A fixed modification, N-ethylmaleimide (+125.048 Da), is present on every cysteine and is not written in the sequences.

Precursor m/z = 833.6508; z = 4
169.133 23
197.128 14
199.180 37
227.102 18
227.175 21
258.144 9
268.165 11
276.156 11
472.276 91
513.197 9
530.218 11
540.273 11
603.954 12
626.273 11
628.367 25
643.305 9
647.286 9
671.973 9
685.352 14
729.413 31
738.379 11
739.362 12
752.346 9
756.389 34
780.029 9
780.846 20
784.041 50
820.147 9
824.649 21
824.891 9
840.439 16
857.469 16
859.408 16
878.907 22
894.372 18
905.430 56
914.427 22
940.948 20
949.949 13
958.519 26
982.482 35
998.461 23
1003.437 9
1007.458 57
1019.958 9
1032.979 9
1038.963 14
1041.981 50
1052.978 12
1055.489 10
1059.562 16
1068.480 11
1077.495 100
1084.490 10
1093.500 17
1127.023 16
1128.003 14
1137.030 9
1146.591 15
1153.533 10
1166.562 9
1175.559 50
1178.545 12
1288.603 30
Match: no confident match
Observed mass: 3330.574 Da

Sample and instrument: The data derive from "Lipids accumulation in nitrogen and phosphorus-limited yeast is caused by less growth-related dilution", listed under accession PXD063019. Species listed for the study: Yarrowia lipolytica and Rhodotorula toruloides. Recorded for this sample: strain: IFO0880; material: cells; method: label-free data-dependent acquisition, Orbitrap Fusion Lumos. Protein digestion was performed with trypsin. Precursors were fragmented using HCD.